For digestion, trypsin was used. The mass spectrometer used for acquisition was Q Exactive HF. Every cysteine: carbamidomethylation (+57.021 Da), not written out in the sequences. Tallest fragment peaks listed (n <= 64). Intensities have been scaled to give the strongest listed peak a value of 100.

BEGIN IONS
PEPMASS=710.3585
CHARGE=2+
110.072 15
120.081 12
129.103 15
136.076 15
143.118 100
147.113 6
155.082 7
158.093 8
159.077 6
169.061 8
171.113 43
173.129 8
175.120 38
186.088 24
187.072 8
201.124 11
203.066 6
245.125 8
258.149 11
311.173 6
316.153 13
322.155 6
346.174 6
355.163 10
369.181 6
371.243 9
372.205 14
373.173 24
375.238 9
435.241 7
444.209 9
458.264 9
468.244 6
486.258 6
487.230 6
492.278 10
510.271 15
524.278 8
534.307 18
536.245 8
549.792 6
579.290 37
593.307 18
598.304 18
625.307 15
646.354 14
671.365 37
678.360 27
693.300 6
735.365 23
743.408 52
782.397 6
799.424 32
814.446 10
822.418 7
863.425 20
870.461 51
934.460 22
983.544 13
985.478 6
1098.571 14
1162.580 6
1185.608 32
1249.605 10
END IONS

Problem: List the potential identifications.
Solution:
  GISDLAQHYLM(ox)R [almost certain, 99%]

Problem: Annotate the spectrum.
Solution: 143.118 is a2; 870.461 is y7-CH4SO; 171.113 is b2; 175.120 is y1; 671.365 is y5-CH4SO; 799.424 is y6-CH4SO; 1185.608 is y10-CH4SO; 678.360 is parent-CH4SO^2+; 373.173 is b4; 735.365 is y5; 934.460 is y7; 863.425 is y6; 534.307 is y4-CH4SO; 593.307 is y10-CH4SO^2+; 598.304 is y4; 110.072 is imm. H; 625.307 is y10^2+; 136.076 is imm. Y; 1098.571 is b10; 983.544 is y8-CH4SO; 316.153 is int. ISD; 258.149 is b3; 201.124 is int. IS; 492.278 is y8-CH4SO^2+; 355.163 is b4-H2O; 1249.605 is y10; 458.264 is a5; 371.243 is y3-CH4SO; 524.278 is y8^2+; 158.093 is y1-NH3; 173.129 is int. IS-CO; 822.418 is b8; 435.241 is y3; 322.155 is y2; 985.478 is b9; 549.792 is b10^2+; 468.244 is b5-H2O; 486.258 is b5; 203.066 is int. SD; 1162.580 is y9

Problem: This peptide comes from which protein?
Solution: T-complex protein 1 subunit gamma (CCT3, P49368), residues 295 to 306.

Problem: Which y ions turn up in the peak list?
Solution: y1, y2, y3, y4, y5, y6, y7, y8, y9 and y10.

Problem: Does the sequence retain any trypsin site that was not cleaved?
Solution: None present.

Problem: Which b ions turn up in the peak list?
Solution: b2, b3, b4, b5, b8, b9 and b10.